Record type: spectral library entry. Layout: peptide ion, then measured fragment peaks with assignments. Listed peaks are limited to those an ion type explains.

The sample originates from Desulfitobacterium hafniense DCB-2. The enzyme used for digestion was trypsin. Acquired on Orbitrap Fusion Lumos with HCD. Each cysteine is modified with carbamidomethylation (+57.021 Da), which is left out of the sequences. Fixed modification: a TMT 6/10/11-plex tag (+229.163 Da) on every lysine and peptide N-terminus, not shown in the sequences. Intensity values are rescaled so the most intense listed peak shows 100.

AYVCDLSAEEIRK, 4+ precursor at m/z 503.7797
464.273 / 100% b2
531.314 / 84% y7(2+)
563.342 / 51% b3
838.400 / 49% b5
301.208 / 39% b1
230.171 / 36% intact tag
587.856 / 31% y8(2+)
645.370 / 29% y9(2+)
133.043 / 25% imm(C(cam))
487.798 / 22% y6(2+)
376.277 / 20% y1
436.278 / 19% a2
136.076 / 15% imm(Y)
535.347 / 14% a3
323.235 / 13% y3(2+)
515.353 / 12% y2-NH3
276.066 / 11% int. CD
201.124 / 11% int. LS
273.213 / 9% a1
725.887 / 7% y10(2+) M+1
725.385 / 7% y10(2+)
757.480 / 7% y4-NH3
628.438 / 7% y3-NH3
Est. probability: 0.99

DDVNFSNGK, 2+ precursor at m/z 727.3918
460.227 / 100% b2
230.171 / 49% intact tag
673.339 / 42% b4
634.376 / 28% y4
895.488 / 25% y6
559.296 / 22% b3
345.199 / 22% b1
792.413 / 22% a5
820.408 / 21% b5
994.557 / 20% y7
433.300 / 19% y2
781.445 / 19% y5
547.344 / 18% y3
718.879 / 15% precursor-NH3(2+)
907.441 / 13% b6
1109.584 / 12% y8
645.344 / 12% a4
376.278 / 11% y1
1021.483 / 10% b7
531.301 / 9% a3
878.461 / 8% y6-NH3
1078.506 / 8% b8
718.386 / 6% precursor-H2O(2+)
879.446 / 6% a6
889.429 / 5% b6-H2O
Est. probability: 0.99

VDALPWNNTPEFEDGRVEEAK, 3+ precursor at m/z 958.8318
444.267 / 100% b2
515.304 / 81% b3
230.171 / 80% intact tag
628.388 / 70% b4
447.314 / 23% y2
509.300 / 21% y7(2+)
600.393 / 21% a4
1017.589 / 20% y7
376.277 / 20% y1
284.140 / 19% int. PW
329.240 / 17% b1
487.310 / 15% a3
558.346 / 15% y3-H2O
301.244 / 14% a1
1634.819 / 14% y12
1124.048 / 13% y17(2+)
256.145 / 12% int. PW-CO
804.468 / 11% y5
398.183 / 9% int. PWN
576.357 / 8% y3
705.399 / 8% y4
817.918 / 7% y12(2+)
159.092 / 7% imm(W)
227.103 / 6% int. PE
1000.562 / 6% y7-NH3
1132.612 / 5% y8
Est. probability: 0.99

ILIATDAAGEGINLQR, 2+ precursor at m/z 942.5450
230.171 / 100% intact tag
1028.552 / 36% y10
456.340 / 36% b2
315.260 / 34% a1
343.256 / 27% b1
1315.665 / 19% y13
700.412 / 19% y6
1541.831 / 14% y15
640.460 / 14% b4
569.426 / 14% b3
175.120 / 12% y1
1244.623 / 9% y12
286.151 / 9% y2-NH3
856.537 / 9% b6
927.575 / 9% b7
1428.747 / 8% y14
303.178 / 6% y2
Est. probability: 0.99